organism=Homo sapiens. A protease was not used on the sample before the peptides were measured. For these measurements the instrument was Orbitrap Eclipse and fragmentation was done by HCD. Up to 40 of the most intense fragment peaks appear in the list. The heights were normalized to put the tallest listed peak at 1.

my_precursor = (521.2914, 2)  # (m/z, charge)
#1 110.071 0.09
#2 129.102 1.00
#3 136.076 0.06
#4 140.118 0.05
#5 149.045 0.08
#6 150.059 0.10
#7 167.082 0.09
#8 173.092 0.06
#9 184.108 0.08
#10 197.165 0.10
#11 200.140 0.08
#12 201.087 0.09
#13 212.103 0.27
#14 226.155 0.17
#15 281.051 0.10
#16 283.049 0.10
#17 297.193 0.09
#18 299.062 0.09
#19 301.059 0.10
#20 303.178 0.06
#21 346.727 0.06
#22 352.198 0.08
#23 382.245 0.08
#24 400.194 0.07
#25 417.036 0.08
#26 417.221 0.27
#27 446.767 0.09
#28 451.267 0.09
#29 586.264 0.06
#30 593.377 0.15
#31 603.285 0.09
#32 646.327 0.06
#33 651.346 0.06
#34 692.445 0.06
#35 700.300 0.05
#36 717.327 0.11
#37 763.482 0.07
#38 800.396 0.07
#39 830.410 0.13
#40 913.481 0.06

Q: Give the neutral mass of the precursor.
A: 1040.568 Da, calculated as (m/z − 1.00728) × 2.

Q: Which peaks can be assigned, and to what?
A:
150.059	y1
586.264	y5
800.396	y7
913.481	y8
593.377	b5
297.193	b5^2
692.445	b6
346.727	b6^2
763.482	b7
382.245	b7^2
446.767	b8^2
352.198	internal LTH
451.267	internal LTHV
110.071	immonium H

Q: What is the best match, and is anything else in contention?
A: KILTHVAEM
Reliability: confident, 99%

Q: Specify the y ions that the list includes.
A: y1, y5, y7 and y8.

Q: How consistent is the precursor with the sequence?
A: Error -0.6 ppm vs. calculated m/z 521.2917.